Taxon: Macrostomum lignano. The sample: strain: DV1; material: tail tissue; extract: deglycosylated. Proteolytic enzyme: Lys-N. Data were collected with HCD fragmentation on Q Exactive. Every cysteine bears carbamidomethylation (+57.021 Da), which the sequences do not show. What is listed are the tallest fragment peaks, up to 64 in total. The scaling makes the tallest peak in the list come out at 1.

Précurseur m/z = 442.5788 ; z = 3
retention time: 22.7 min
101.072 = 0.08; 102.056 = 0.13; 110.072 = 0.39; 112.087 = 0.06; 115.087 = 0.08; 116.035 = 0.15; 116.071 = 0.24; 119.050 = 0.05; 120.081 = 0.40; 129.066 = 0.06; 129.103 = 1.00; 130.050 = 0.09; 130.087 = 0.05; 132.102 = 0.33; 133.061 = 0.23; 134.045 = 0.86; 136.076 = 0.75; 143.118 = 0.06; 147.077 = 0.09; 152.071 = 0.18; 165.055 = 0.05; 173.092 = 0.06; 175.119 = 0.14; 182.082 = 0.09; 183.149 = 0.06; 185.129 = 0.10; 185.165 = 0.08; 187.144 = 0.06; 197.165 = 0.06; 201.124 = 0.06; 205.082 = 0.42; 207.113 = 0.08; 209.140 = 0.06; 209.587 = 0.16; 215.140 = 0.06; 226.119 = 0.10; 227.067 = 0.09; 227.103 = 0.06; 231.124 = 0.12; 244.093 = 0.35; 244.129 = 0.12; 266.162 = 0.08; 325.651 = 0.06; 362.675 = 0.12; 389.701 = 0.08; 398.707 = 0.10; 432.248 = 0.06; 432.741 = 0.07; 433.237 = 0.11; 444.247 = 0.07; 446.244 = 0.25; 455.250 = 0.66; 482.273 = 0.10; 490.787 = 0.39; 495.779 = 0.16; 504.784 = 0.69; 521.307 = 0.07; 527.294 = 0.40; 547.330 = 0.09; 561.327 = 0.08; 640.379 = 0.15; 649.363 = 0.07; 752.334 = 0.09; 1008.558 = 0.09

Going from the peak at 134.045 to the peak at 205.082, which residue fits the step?
The match is alanine (A): gap 71.037, residue mass 71.037.

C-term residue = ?
D, aspartate.

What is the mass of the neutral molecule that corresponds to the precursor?
1324.715 Da, where the mass equals 3 times (m/z − 1.00728).

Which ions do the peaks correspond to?
134.045  y1+ +D
205.082  y2+ +A
244.129  b2+ +KD
173.092  b3++ +T
398.707  b7++
455.250  b8++ +L
1008.558  b9+ +V
504.784  b9++
561.327  b10++ +I
116.035  y1-H2O+
482.273  y9-H2O++
226.119  b2-H2O+
227.103  b2-NH3+
389.701  b7-H2O++
446.244  b8-H2O++
495.779  b9-H2O++
110.072  imm H
112.087  imm R-NH3

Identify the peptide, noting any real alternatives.
KDTGRHTLVIAD
How sure: 99%

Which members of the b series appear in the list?
b2, b3, b7, b8, b9 and b10.

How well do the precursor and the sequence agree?
Since the calculated m/z is 442.5772, the error works out to +3.5 ppm.

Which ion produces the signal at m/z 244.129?
m/z: 244.129 | Ion: b2+ | Description: the first 2 residues (KD), charge 1+

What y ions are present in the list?
y1 and y2.